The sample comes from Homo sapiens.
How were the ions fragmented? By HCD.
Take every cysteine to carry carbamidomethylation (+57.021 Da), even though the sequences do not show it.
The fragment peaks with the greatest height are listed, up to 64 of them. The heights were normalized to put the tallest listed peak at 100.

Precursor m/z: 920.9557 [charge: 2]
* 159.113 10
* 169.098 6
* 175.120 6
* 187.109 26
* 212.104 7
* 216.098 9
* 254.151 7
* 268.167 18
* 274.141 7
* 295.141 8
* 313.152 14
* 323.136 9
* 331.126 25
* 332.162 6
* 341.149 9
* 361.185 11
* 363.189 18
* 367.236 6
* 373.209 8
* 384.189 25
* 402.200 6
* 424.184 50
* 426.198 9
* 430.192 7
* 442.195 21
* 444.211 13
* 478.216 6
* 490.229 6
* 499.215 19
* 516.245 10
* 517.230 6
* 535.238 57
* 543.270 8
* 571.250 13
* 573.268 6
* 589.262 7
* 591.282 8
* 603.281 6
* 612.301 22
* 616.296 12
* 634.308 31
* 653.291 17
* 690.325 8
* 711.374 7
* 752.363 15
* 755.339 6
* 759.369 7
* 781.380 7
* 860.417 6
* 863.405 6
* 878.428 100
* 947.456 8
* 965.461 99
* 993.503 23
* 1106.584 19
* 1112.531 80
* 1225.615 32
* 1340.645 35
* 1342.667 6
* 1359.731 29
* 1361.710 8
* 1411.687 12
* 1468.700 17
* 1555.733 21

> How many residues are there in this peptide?
Peptide length = 18 residues.

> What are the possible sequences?
VSVSGADLFSPFVGDSEK
Est. probability: 0.99

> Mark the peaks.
{"y3 +SEK": 363.189, "y4 +D": 478.216, "y5 +G": 535.238, "y6 +V": 634.308, "y7 +F": 781.380, "y8 +P": 878.428, "y9 +S": 965.461, "y10 +F": 1112.531, "y11 +L": 1225.615, "y12 +D": 1340.645, "y13 +A": 1411.687, "y14 +G": 1468.700, "y15 +S": 1555.733, "b2 +VS": 187.109, "b4 +VS": 373.209, "b7 +GAD": 616.296, "y5-H2O": 517.230, "y8-H2O": 860.417, "y9-H2O": 947.456, "b2-H2O": 169.098, "b3-H2O": 268.167, "b8-H2O": 711.374, "a2": 159.113, "internal SGA": 216.098, "internal SVS": 274.141, "internal SGAD": 331.126, "internal FSP": 332.162, "internal PFVGD": 516.245, "internal PFVGDS": 603.281}

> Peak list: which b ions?
b2, b4 and b7.

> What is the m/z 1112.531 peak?
m/z 1112.531 is due to y10, that is, the last 10 residues (FSPFVGDSEK), charge 1+.

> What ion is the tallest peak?
The annotation at m/z 878.428 is y8, which stands for the last 8 residues (PFVGDSEK), charge 1+.